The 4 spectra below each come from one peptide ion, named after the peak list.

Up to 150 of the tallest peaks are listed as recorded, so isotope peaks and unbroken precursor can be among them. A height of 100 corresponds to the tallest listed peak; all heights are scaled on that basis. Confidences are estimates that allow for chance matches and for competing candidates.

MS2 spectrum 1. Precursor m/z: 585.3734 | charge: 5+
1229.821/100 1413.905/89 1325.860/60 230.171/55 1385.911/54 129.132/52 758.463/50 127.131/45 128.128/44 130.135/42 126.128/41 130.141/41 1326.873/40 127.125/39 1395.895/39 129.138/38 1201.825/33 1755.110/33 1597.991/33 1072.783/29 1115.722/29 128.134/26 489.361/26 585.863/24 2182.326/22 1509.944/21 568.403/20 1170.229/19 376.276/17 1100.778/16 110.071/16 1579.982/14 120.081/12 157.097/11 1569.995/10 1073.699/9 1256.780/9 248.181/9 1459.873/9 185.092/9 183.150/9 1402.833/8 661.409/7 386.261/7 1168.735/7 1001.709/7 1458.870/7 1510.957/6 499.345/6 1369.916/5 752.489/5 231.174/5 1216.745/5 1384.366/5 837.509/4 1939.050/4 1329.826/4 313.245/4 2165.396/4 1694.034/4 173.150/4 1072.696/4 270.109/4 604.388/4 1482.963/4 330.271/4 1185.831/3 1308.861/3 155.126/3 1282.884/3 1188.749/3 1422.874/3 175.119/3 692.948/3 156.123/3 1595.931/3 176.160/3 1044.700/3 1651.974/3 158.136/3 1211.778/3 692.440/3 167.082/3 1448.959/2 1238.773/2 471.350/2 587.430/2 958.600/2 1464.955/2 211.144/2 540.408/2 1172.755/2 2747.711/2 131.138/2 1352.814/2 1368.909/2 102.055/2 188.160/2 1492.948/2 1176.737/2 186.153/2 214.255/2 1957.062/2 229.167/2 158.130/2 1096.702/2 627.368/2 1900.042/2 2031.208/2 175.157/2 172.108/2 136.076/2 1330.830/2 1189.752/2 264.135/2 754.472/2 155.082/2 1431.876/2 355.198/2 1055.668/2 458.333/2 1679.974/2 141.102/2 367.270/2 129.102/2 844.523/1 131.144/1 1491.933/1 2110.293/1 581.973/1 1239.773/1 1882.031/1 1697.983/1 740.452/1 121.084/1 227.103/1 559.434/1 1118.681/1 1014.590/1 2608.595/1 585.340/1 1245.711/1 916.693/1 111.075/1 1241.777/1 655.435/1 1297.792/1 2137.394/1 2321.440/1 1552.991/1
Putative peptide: (tmt)-K(tmt)K(tmt)GVEPSPSPIK(tmt)PGDIK(tmt)
Confidence: confident, 99%
PTMs: a TMT 6/10/11-plex tag on the N-terminus, a TMT 6/10/11-plex tag on K1, a TMT 6/10/11-plex tag on K2, a TMT 6/10/11-plex tag on K12 and a TMT 6/10/11-plex tag on K17 | Elemental formula: C120[13C]20H237N26[15N]5O34 | Protein match: Ubiquitin recognition factor in ER-associated degradation protein 1 (UFD1, Q92890) | Observed mass: 2921.831 Da | Order not fixed by the main ion series: K2-G3, P6-S7, P8-S9, P10-I11
Peak identities: immonium E (102.055) | tag reporter (126.128) | tag reporter (127.125) | tag reporter (127.131) | tag reporter (128.128) | tag reporter (128.134) | int. GV-CO (129.102) | tag reporter (129.132) | tag reporter (129.138) | tag reporter (130.135) | tag reporter (130.141) | tag reporter (131.138) | tag reporter (131.144) | int. PG (155.082) | int. GV (157.097) | int. PS-H2O (167.082) | int. PI-CO (183.150) | int. PS (185.092) | int. PI (211.144) | int. EP (227.103) | intact tag (230.171) | intact tag isotope (231.174) | int. PGD (270.109) | y1+ (376.276) | y2-H2O+ (471.350) | y2+ (489.361) | a1+ (559.434) | int. PIK(tmt) (568.403) | parent-NH3^5 (581.973) | b1+ (587.430) | y3+ (604.388) | int. K(tmt)PGD (627.368) | int. SPIK(tmt) (655.435) | y4+ (661.409) | y5-H2O+ (740.452) | int. PSPIK(tmt) (752.489) | y5+ (758.463) | int. PIK(tmt)PGD (837.509) | a2+ (916.693) | b3+ (1001.709) | a4+ (1072.783) | b4+ (1100.778) | y6+ (1115.722) | a5+ (1201.825) | y7-NH3+ (1211.778) | b5+ (1229.821) | b6-H2O+ (1308.861) | y8+ (1325.860) | y8+ isotope (1326.873) | a7+ (1385.911) | b7-H2O+ (1395.895) | b7+ (1413.905) | y10-H2O+ (1491.933) | b8-H2O+ (1492.948) | y10+ (1509.944) | y10+ isotope (1510.957) | a9+ (1569.995) | b9-H2O+ (1579.982) | b9+ (1597.991) | y12+ (1694.034) | a12+ (2137.394) | b12+ (2165.396)

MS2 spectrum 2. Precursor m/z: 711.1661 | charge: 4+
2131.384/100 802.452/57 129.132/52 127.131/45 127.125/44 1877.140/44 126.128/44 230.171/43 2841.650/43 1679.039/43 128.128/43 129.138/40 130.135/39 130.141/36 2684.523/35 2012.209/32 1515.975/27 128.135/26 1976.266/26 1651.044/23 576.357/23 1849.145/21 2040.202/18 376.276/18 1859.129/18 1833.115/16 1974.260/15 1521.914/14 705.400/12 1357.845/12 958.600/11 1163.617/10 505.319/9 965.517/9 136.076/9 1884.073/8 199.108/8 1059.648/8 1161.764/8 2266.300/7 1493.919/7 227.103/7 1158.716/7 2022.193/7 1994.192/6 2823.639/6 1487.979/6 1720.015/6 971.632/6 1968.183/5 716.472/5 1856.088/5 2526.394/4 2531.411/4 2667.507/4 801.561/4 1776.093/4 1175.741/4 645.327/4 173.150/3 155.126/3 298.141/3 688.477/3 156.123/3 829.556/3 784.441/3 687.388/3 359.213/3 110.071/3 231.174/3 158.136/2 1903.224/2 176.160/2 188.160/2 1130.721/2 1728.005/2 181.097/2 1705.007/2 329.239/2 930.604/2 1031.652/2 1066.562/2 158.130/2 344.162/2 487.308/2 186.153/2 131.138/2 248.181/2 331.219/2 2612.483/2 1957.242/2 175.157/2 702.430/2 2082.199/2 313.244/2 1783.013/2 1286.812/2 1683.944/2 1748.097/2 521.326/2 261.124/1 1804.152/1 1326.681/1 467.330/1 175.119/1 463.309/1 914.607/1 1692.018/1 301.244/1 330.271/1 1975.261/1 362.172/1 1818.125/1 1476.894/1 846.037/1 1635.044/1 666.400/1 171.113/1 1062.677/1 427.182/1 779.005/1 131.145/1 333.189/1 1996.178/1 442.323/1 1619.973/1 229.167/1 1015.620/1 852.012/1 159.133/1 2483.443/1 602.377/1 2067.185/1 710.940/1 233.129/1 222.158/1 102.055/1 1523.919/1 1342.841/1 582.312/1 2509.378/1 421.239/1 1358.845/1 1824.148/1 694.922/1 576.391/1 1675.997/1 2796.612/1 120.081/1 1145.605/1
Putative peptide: (tmt)-EK(tmt)IETVK(tmt)YPTYPEAEK(tmt)
Confidence: confident, 99%
PTMs: a TMT 6/10/11-plex tag on the N-terminus, a TMT 6/10/11-plex tag on K2, a TMT 6/10/11-plex tag on K7 and a TMT 6/10/11-plex tag on K16 | Elemental formula: C120[13C]16H217N23[15N]4O37 | Protein match: Alpha-(1,6)-fucosyltransferase (FUT8, Q9BYC5) | Observed mass: 2840.635 Da | Order not fixed by the main ion series: none
Peak identities: immonium E (102.055) | tag reporter (126.128) | tag reporter (127.125) | tag reporter (127.131) | tag reporter (128.128) | tag reporter (128.135) | tag reporter (129.132) | tag reporter (129.138) | tag reporter (130.135) | tag reporter (130.141) | tag reporter (131.138) | tag reporter (131.145) | immonium Y (136.076) | int. PT-CO (171.113) | int. PT-H2O (181.097) | int. PT (199.108) | int. PE (227.103) | intact tag (230.171) | intact tag isotope (231.174) | int. YP-CO (233.129) | int. YP (261.124) | int. PEA (298.141) | a1+ (331.219) | int. YPT-H2O (344.162) | b1+ (359.213) | int. YPT (362.172) | y1+ (376.276) | int. PEAE (427.182) | y2-H2O+ (487.308) | y2+ (505.319) | b5-H2O++ (521.326) | y3+ (576.357) | y8++ (582.312) | y4-H2O+ (687.388) | a2+ (688.477) | y4+ (705.400) | b2+ (716.472) | y5-H2O+ (784.441) | a3+ (801.561) | y5+ (802.452) | b3+ (829.556) | a4+ (930.604) | b4+ (958.600) | y6+ (965.517) | a5+ (1031.652) | b5+ (1059.648) | y7+ (1066.562) | a6+ (1130.721) | y8-H2O+ (1145.605) | b6+ (1158.716) | y8+ (1163.617) | y9+ (1326.681) | a7+ (1487.979) | b7+ (1515.975) | a8+ (1651.044) | b8+ (1679.039) | y10+ (1683.944) | a9+ (1748.097) | b9+ (1776.093) | y11+ (1783.013) | a10+ (1849.145) | b10-H2O+ (1859.129) | b10+ (1877.140) | a11+ (2012.209) | b11-H2O+ (2022.193) | b11+ (2040.202) | b13+ (2266.300) | y15+ (2483.443) | parent+ (2841.650)

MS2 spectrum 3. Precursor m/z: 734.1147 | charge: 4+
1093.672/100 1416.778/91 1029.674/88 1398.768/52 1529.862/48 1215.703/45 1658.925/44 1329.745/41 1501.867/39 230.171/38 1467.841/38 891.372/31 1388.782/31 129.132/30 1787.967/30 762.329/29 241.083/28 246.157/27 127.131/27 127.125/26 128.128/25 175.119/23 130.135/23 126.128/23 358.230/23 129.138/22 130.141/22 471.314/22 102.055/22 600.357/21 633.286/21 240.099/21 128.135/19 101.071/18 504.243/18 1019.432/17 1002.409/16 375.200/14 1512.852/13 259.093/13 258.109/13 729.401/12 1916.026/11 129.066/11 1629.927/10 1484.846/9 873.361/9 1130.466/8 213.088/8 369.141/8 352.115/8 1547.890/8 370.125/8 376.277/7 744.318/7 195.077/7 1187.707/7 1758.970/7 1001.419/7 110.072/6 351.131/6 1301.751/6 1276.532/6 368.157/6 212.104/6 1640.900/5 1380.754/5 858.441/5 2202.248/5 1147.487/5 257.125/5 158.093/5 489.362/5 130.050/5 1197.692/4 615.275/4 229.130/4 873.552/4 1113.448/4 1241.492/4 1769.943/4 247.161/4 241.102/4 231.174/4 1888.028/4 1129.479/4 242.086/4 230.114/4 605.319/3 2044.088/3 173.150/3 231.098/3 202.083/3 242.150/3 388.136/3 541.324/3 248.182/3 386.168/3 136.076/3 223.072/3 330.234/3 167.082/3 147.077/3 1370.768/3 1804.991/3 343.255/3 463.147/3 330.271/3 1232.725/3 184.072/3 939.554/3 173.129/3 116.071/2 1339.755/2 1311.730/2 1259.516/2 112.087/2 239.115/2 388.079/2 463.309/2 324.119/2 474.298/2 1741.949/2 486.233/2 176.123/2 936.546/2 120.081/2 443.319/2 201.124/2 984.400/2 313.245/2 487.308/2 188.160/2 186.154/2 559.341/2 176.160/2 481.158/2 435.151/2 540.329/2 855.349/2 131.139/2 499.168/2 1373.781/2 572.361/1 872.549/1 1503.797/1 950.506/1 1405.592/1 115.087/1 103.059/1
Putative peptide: (tmt)-QLEEEK(tmt)NSLQEQQEEEEEAR
Confidence: confident, 99%
PTMs: a TMT 6/10/11-plex tag on the N-terminus and a TMT 6/10/11-plex tag on K6 | Elemental formula: C115[13C]8H199N31[15N]2O49 | Protein match: Myosin-10 (MYH10, P35580) | Observed mass: 2932.430 Da | Order not fixed by the main ion series: none
Peak identities: immonium Q (101.071) | immonium E (102.055) | immonium E isotope (103.059) | immonium R-NH3 (112.087) | tag reporter (126.128) | tag reporter (127.125) | tag reporter (127.131) | tag reporter (128.128) | tag reporter (128.135) | tag reporter (129.132) | tag reporter (129.138) | tag reporter (130.135) | tag reporter (130.141) | tag reporter (131.139) | y1-NH3+ (158.093) | int. SL-CO (173.129) | y1+ (175.119) | y1+ isotope (176.123) | int. NS-H2O (184.072) | int. SL (201.124) | int. NS (202.083) | y2-NH3+ (229.130) | int. QE-CO (230.114) | intact tag (230.171) | int. EE-CO (231.098) | intact tag isotope (231.174) | int. QE-H2O (240.099) | int. EE-H2O (241.083) | int. QE-H2O isotope (241.102) | int. EE-H2O isotope (242.086) | int. LQ (242.150) | y2+ (246.157) | y2+ isotope (247.161) | int. QQ (257.125) | int. QE (258.109) | int. EE (259.093) | a1+ (330.234) | b1+ (358.230) | int. QEQ-H2O (368.157) | int. EEE-H2O (370.125) | y3+ (375.200) | int. QEQ (386.168) | int. EEE (388.136) | a2+ (443.319) | b2+ (471.314) | y4-H2O+ (486.233) | int. EK(tmt) (487.308) | y4+ (504.243) | int. K(tmt)NS (559.341) | a3+ (572.361) | b3+ (600.357) | y5-H2O+ (615.275) | y5+ (633.286) | b4+ (729.401) | y6-H2O+ (744.318) | y6+ (762.329) | b5+ (858.441) | y7-H2O+ (873.361) | y7+ (891.372) | y8-H2O+ (1001.419) | y8-NH3+ (1002.409) | y8+ (1019.432) | y9-H2O+ (1129.479) | y9-NH3+ (1130.466) | y9+ (1147.487) | a6+ (1187.707) | b6-H2O+ (1197.692) | b6+ (1215.703) | y10-NH3+ (1259.516) | y10+ (1276.532) | a7+ (1301.751) | b7-H2O+ (1311.730) | b7+ (1329.745) | a8+ (1388.782) | b8-H2O+ (1398.768) | b8+ (1416.778) | a9+ (1501.867) | b9+ (1529.862) | b10-NH3+ (1640.900) | b11-NH3+ (1769.943)

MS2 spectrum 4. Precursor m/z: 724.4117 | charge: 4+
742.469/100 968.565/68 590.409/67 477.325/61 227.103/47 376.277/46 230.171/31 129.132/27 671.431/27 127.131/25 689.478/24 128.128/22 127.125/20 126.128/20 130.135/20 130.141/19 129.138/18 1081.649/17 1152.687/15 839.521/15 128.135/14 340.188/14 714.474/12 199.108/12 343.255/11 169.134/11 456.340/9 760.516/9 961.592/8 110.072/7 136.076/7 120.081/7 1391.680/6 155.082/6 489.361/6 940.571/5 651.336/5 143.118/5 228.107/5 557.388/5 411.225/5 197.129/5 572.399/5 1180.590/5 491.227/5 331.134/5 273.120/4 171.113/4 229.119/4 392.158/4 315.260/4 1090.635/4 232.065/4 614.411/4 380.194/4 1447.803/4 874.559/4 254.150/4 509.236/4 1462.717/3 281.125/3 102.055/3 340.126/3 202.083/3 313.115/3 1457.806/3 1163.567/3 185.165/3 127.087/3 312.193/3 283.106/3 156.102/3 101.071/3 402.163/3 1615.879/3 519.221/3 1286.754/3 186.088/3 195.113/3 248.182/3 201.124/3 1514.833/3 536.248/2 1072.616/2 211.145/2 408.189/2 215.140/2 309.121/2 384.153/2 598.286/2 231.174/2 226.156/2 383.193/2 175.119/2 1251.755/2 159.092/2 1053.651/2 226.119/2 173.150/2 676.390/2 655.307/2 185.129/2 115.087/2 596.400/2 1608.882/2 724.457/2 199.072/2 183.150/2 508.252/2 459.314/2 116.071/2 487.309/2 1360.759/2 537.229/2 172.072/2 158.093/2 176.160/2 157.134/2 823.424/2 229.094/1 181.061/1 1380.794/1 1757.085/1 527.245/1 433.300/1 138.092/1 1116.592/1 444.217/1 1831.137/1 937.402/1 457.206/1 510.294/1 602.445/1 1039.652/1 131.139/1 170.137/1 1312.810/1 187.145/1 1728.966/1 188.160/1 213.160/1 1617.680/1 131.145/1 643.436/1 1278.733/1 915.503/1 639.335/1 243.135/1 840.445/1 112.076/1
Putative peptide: (tmt)-IITGGAPELAVEGNGPVESNAVLTK(tmt)
Confidence: confident, 99%
PTMs: a TMT 6/10/11-plex tag on the N-terminus and a TMT 6/10/11-plex tag on K25 | Elemental formula: C122[13C]8H218N30[15N]2O41 | Protein match: Cleavage stimulation factor subunit 3 (CSTF3, Q12996) | Observed mass: 2893.618 Da | Order not fixed by the main ion series: G13-G15, P16-V17
Peak identities: immonium E (102.055) | tag reporter (126.128) | int. GP-CO (127.087) | tag reporter (127.125) | tag reporter (127.131) | tag reporter (128.128) | tag reporter (128.135) | tag reporter (129.132) | tag reporter (129.138) | tag reporter (130.135) | tag reporter (130.141) | tag reporter (131.139) | tag reporter (131.145) | int. AV-CO (143.118) | int. GP (155.082) | int. LA-CO (157.134) | int. NA-CO (158.093) | int. PV-CO (169.134) | int. PV-CO isotope (170.137) | int. AV (171.113) | int. GN (172.072) | int. LA (185.129) | int. VL-CO (185.165) | int. NA (186.088) | int. IT-CO (187.145) | int. PV (197.129) | int. PE-CO (199.108) | int. VE-CO (201.124) | int. SN (202.083) | int. VL (213.160) | int. IT (215.140) | int. GAP (226.119) | int. PE (227.103) | int. PE isotope (228.107) | int. GNG (229.094) | int. VE (229.119) | intact tag (230.171) | intact tag isotope (231.174) | int. EL (243.135) | int. GPV (254.150) | int. SNA (273.120) | a1+ (315.260) | int. PEL (340.188) | b1+ (343.255) | y1+ (376.277) | int. GPVE (383.193) | int. ESNA (402.163) | int. APEL (411.225) | b2+ (456.340) | y2-H2O+ (459.314) | y2+ (477.325) | int. PELAV (510.294) | int. PVESN (527.245) | b3+ (557.388) | y3-H2O+ (572.399) | y3+ (590.409) | b4-H2O+ (596.400) | int. PVESNA (598.286) | b4+ (614.411) | int. PELAVE (639.335) | a5+ (643.436) | b5+ (671.431) | y4+ (689.478) | a6+ (714.474) | b6+ (742.469) | y5+ (760.516) | b7+ (839.521) | y6+ (874.559) | a8+ (940.571) | y7+ (961.592) | b8+ (968.565) | a9+ (1053.651) | y8-H2O+ (1072.616) | b9+ (1081.649) | y8+ (1090.635) | b10+ (1152.687) | b11+ (1251.755) | y10+ (1286.754) | b12+ (1380.794) | y13+ (1514.833) | b15+ (1608.882)

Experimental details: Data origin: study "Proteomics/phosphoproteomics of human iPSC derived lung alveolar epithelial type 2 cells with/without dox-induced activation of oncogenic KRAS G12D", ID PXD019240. The sample originates from Homo sapiens. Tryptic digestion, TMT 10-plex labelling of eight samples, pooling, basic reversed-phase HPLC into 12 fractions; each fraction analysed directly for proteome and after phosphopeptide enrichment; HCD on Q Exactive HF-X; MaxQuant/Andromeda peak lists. Proteolytic enzyme: trypsin. Mass spectrometer: Q Exactive HF-X. Processing: isotope clusters collapsed and converted to charge 1; other peaks left as measured.